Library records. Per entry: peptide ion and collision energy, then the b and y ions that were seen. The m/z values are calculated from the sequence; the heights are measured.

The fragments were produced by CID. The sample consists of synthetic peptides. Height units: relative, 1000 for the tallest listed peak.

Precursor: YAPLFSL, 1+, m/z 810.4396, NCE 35
{332.160, 10} <b3>
{366.202, 30} <y3>
{445.245, 80} <b4>
{576.339, 1000} <y5>
{592.313, 400} <b5>
{647.376, 20} <y6>
{679.345, 190} <b6>

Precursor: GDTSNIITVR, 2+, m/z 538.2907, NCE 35
{175.119, 110} <y1>
{274.103, 160} <b3>
{361.135, 30} <b4>
{375.235, 830} <y3>
{452.267, 210} <y8++>
{475.178, 50} <b5>
{488.319, 1000} <y4>
{509.780, 30} <y9++>
{588.262, 320} <b6>
{601.403, 200} <y5>
{701.346, 340} <b7>
{715.446, 200} <y6>
{802.478, 170} <y7>
{901.463, 140} <b9>
{903.526, 30} <y8>

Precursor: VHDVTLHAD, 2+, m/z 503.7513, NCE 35
{205.082, 30} <y2>
{237.135, 470} <b2>
{276.642, 10} <b5++>
{342.141, 120} <y3>
{352.162, 200} <b3>
{385.688, 30} <y7++>
{401.714, 610} <b7++>
{437.233, 1000} <b8++>
{451.230, 900} <b4>
{454.217, 570} <y8++>
{455.225, 250} <y4>
{552.278, 20} <b5>
{556.273, 100} <y5>
{655.341, 140} <y6>
{665.362, 120} <b6>
{770.368, 820} <y7>
{802.421, 50} <b7>

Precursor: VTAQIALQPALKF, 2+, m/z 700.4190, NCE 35
{294.181, 270} <y2>
{400.219, 40} <b4>
{407.265, 30} <y3>
{478.302, 30} <y4>
{500.813, 20} <y9++>
{513.303, 130} <b5>
{564.842, 30} <y10++>
{575.355, 550} <y5>
{584.340, 130} <b6>
{600.361, 60} <y11++>
{617.880, 400} <b12++>
{650.885, 60} <y12++>
{816.498, 130} <y7>
{825.483, 630} <b8>
{887.535, 220} <y8>
{922.536, 20} <b9>
{993.573, 100} <b10>
{1000.619, 80} <y9>
{1106.657, 1000} <b11>
{1128.678, 20} <y10>
{1199.715, 20} <y11>
{1234.752, 10} <b12>

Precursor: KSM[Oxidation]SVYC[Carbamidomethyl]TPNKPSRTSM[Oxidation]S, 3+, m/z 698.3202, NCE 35
{340.117, 111} <y3>
{391.179, 28} <y7++>
{441.165, 56} <y4>
{455.227, 28} <y8++>
{549.270, 83} <b5>
{560.774, 139} <y10++>
{611.298, 83} <y11++>
{656.805, 194} <b11++>
{684.298, 83} <y6>
{712.333, 83} <b6>
{772.845, 306} <y13++>
{781.351, 917} <y7>
{822.379, 139} <y14++>
{826.898, 28} <b14++>
{865.895, 361} <y15++>
{872.364, 56} <b7>
{909.446, 139} <y8>
{920.938, 28} <b16++>
{939.413, 222} <y16++>
{973.412, 278} <b8>
{982.929, 1000} <y17++>
{1023.489, 28} <y9>
{1120.542, 139} <y10>
{1184.507, 56} <b10>

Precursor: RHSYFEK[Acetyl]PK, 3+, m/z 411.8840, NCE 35
{147.113, 70} <y1>
{191.103, 70} <b3++>
{244.166, 150} <y2>
{272.635, 400} <b4++>
{294.167, 360} <b2>
{346.169, 580} <b5++>
{381.199, 330} <b3>
{414.271, 20} <y3>
{427.226, 190} <y6++>
{470.742, 80} <y7++>
{495.743, 200} <b7++>
{543.314, 710} <y4>
{544.263, 680} <b4>
{690.382, 1000} <y5>
{691.331, 310} <b5>
{820.374, 10} <b6>
{853.445, 110} <y6>
{940.477, 20} <y7>

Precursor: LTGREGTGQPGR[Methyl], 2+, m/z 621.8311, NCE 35
{189.135, 110} <y1>
{215.139, 40} <b2>
{246.156, 190} <y2>
{307.666, 20} <b6++>
{343.209, 480} <y3>
{343.683, 140} <y7++>
{386.701, 40} <b8++>
{428.262, 300} <b4>
{471.267, 70} <y4>
{486.254, 200} <y9++>
{499.257, 50} <b10++>
{514.765, 320} <y10++>
{528.289, 400} <y5>
{557.304, 310} <b5>
{565.289, 240} <y11++>
{614.326, 340} <b6>
{629.337, 60} <y6>
{686.358, 490} <y7>
{715.373, 110} <b7>
{772.395, 70} <b8>
{815.401, 530} <y8>
{900.453, 1000} <b9>
{997.506, 60} <b10>
{1028.523, 20} <y10>
{1054.528, 420} <b11>

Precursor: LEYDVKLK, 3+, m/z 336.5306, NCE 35
{243.134, 220} <b2>
{244.184, 1000} <y4++>
{260.197, 50} <y2>
{374.697, 20} <b6++>
{383.229, 390} <y6++>
{388.292, 50} <y3>
{447.750, 190} <y7++>
{487.360, 20} <y4>
{521.224, 240} <b4>
{602.387, 10} <y5>

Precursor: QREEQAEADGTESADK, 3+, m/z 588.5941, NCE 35
{262.140, 65} <y2>
{272.130, 26} <b4++>
{285.167, 26} <b2>
{333.177, 39} <y3>
{336.159, 78} <b5++>
{354.164, 39} <y7++>
{371.678, 182} <b6++>
{411.677, 52} <y8++>
{414.210, 26} <b3>
{420.209, 156} <y4>
{436.199, 935} <b7++>
{447.196, 130} <y9++>
{471.717, 701} <b8++>
{511.717, 78} <y10++>
{529.231, 1000} <b9++>
{543.252, 52} <b4>
{547.236, 65} <y11++>
{549.251, 208} <y5>
{557.742, 156} <b10++>
{608.265, 117} <b11++>
{611.265, 13} <y12++>
{650.299, 130} <y6>
{671.311, 104} <b5>
{672.787, 156} <b12++>
{707.321, 545} <y7>
{716.303, 52} <b13++>
{742.348, 195} <b6>
{751.821, 91} <b14++>
{809.335, 182} <b15++>
{822.348, 597} <y8>
{871.390, 143} <b7>
{893.385, 455} <y9>
{942.428, 52} <b8>
{1022.427, 78} <y10>
{1057.454, 26} <b9>
{1093.464, 39} <y11>

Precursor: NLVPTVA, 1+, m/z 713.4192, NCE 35
{327.203, 50} <b3>
{387.224, 1000} <y4>
{486.292, 50} <y5>
{525.303, 20} <b5>
{624.372, 480} <b6>

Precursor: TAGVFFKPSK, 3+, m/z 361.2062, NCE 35
{147.113, 50} <y1>
{173.092, 90} <b2>
{331.198, 20} <y3>
{377.218, 50} <y6++>
{455.263, 1000} <y8++>
{490.782, 150} <y9++>
{606.361, 20} <y5>
{623.319, 160} <b6>
{753.429, 10} <y6>

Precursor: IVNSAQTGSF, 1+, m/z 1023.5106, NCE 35
{327.203, 22} <b3>
{411.187, 56} <y4>
{414.235, 33} <b4>
{485.272, 244} <b5>
{539.246, 489} <y5>
{610.283, 189} <y6>
{613.330, 656} <b6>
{697.315, 422} <y7>
{714.378, 678} <b7>
{771.400, 378} <b8>
{811.358, 433} <y8>
{858.432, 1000} <b9>
{910.427, 44} <y9>